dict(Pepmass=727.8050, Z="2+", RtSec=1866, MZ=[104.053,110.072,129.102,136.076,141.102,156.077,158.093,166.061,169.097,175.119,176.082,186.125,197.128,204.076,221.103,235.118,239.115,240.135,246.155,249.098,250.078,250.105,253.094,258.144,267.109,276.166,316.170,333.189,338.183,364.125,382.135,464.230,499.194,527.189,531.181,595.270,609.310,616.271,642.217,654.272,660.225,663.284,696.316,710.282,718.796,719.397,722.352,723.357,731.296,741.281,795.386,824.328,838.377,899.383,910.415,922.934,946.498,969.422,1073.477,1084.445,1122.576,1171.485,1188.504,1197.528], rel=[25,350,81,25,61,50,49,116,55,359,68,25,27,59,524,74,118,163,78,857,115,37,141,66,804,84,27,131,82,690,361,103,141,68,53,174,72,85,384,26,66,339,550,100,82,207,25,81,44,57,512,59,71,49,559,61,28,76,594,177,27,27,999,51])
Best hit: EHDYDVTMMSAR, 99%
PTMs: none
Formula: C59H91N17O22S2
Calculated mass: 1453.5966 Da
Precursor mass error: -0.8 ppm
Intensity explained: 73%
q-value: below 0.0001
Protein: Oxygenase subunit protein (FRAAL1810, Q0RPR9)
Position in protein: 22-33
Species: Frankia alni
Order taken from the database: none
Identified fragments: y1+ 175.119; y2+ 246.155; y3+ 333.189; y4+ 464.230; y5+ 595.270; y6+ 696.316; y7+ 795.386; y8+ 910.415; y9+ 1073.477; y10+ 1188.504; y11++ 663.284; b2+ 267.109; b3+ 382.135; b5+ 660.225; y1-NH3+ 158.093; y10-NH3+ 1171.485; b2-H2O+ 249.098; b3-H2O+ 364.125; b4-H2O+ 527.189; b5-H2O+ 642.217; b6-H2O+ 741.281; a2+ 239.115; prec-H2O++ 718.796; int HD 253.094; int HDYD 531.181; immonium M 104.053; immonium H 110.072; immonium Y 136.076

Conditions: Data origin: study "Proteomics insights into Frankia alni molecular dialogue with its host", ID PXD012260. The biological source of the sample is Frankia alni ACN14a. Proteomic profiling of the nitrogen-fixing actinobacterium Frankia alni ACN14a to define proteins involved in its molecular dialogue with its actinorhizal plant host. The sample: strain: ACN14a. Protease: trypsin. The peptides were measured on Q Exactive.